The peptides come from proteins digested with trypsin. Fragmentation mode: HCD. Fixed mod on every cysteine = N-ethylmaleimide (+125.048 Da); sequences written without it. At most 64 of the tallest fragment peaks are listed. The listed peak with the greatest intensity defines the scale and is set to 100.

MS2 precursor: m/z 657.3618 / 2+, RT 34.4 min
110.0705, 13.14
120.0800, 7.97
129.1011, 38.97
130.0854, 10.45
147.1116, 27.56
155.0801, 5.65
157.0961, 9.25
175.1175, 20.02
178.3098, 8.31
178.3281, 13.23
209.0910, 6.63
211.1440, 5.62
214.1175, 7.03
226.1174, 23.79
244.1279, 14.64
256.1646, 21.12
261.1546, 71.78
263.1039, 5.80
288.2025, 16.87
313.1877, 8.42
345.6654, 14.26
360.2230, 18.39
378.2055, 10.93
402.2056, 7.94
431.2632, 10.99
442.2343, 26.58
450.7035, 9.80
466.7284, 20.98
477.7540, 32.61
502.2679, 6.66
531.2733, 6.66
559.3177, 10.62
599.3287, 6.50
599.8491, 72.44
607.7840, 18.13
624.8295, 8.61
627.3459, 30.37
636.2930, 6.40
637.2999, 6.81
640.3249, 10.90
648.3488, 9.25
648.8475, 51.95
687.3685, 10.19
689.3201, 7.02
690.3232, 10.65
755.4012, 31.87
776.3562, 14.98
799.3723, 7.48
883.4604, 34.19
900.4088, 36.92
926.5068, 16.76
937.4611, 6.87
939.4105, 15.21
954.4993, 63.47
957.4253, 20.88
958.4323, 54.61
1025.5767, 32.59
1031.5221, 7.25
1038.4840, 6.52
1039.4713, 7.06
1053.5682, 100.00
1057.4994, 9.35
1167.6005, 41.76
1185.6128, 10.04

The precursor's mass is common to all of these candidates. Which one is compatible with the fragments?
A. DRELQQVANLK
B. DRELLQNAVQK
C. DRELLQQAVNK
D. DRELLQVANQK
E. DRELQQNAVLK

Choice C (DRELLQQAVNK). Series b and y, matched ions: 3 for A, 8 for B, 16 for C, 8 for D and 3 for E.

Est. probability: 98%
Annotation: 147.1116 y1, 261.1546 y2, 360.2230 y3, 431.2632 y4, 559.3177 y5, 687.3685 y6, 599.8491 y10^2, 627.3459 b5, 755.4012 b6, 378.2055 b6^2, 883.4604 b7, 442.2343 b7^2, 954.4993 b8, 477.7540 b8^2, 1053.5682 b9, 1167.6005 b10, 129.1011 y1-18, 130.0854 y1-17, 244.1279 y2-17, 937.4611 b8-17, 926.5068 a8, 1025.5767 a9, 648.3488 parent-18^2, 648.8475 parent-17^2, 214.1175 internal-VN